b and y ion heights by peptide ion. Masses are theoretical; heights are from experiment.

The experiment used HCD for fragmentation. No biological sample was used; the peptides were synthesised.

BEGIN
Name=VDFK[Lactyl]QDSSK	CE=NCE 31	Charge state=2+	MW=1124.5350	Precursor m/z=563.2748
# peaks
147.1128 / 29% [y(1)] | 215.1026 / 51% [b(2)] | 234.1448 / 24% [y(2)] | 321.1768 / 35% [y(3)] | 345.6765 / 1% [b(5)^2] | 362.1711 / 6% [b(3)] | 382.6929 / 5% [y(6)^2] | 436.2038 / 45% [y(4)] | 446.7060 / 1% [b(7)^2] | 456.2271 / 57% [y(7)^2]
490.2220 / 14% [b(8)^2] | 513.7405 / 3% [y(8)^2] | 562.2871 / 18% [b(4)] | 564.2624 / 100% [y(5)] | 764.3785 / 54% [y(6)] | 805.3727 / 8% [b(6)] | 892.4047 / 1% [b(7)] | 911.4469 / 62% [y(7)] | 979.4367 / 8% [b(8)] | 1026.4739 / 59% [y(8)]
END

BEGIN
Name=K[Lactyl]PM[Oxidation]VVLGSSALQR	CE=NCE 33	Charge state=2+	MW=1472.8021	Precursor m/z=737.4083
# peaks
175.1190 / 29% [y(1)] | 298.1761 / 39% [b(2)] | 303.1775 / 7% [y(2)] | 416.2616 / 5% [y(3)] | 445.2115 / 24% [b(3)] | 544.2800 / 17% [b(4)] | 574.3307 / 9% [y(5)] | 637.3503 / 40% [y(12)^2] | 643.3484 / 17% [b(5)] | 661.3628 / 13% [y(6)]
718.3842 / 93% [y(7)] | 756.4324 / 4% [b(6)] | 831.4683 / 100% [y(8)] | 930.5367 / 93% [y(9)] | 1029.6051 / 51% [y(10)] | 1176.6405 / 35% [y(11)]
END

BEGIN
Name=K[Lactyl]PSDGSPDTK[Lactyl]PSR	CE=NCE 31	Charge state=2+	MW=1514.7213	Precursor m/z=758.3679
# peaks
175.1190 / 8% [y(1)] | 298.1761 / 6% [b(2)] | 359.2037 / 6% [y(3)] | 385.2082 / 29% [b(3)] | 436.7272 / 1% [y(7)^2] | 500.2351 / 100% [b(4)] | 559.3198 / 1% [y(4)] | 609.7835 / 1% [y(11)^2] | 644.2886 / 2% [b(6)] | 658.3099 / 5% [y(12)^2]
660.3675 / 5% [y(5)] | 671.3121 / 1% [b(12)^2] | 775.3945 / 1% [y(6)] | 856.3683 / 2% [b(8)] | 872.4472 / 10% [y(7)] | 957.4160 / 1% [b(9)] | 959.4792 / 2% [y(8)] | 1016.5007 / 4% [y(9)] | 1131.5277 / 4% [y(10)] | 1157.5321 / 1% [b(10)]
1218.5597 / 5% [y(11)] | 1315.6124 / 4% [y(12)]
END

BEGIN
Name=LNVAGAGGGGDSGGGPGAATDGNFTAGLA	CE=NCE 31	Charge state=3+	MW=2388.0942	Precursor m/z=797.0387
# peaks
203.1390 / 33% [y(2)] | 228.1343 / 100% [b(2)] | 260.1605 / 14% [y(3)] | 327.2027 / 63% [b(3)] | 331.1976 / 11% [y(4)] | 398.2398 / 17% [b(4)] | 432.2453 / 3% [y(5)] | 455.2613 / 13% [b(5)] | 526.2984 / 22% [b(6)] | 583.3198 / 11% [b(7)]
640.3413 / 6% [b(8)] | 697.3628 / 16% [b(9)] | 754.3842 / 2% [b(10)] | 869.4112 / 7% [b(11)] | 956.4432 / 8% [b(12)] | 966.4527 / 4% [y(10)] | 1013.4647 / 4% [b(13)] | 1037.4899 / 14% [y(11)] | 1108.5270 / 1% [y(12)] | 1127.5076 / 17% [b(15)]
1262.6012 / 2% [y(14)] | 1281.5818 / 6% [b(17)] | 1352.6189 / 5% [b(18)] | 1423.6560 / 5% [b(19)] | 1635.7245 / 1% [y(19)] | 1639.7307 / 1% [b(21)] | 1810.7950 / 2% [b(23)]
END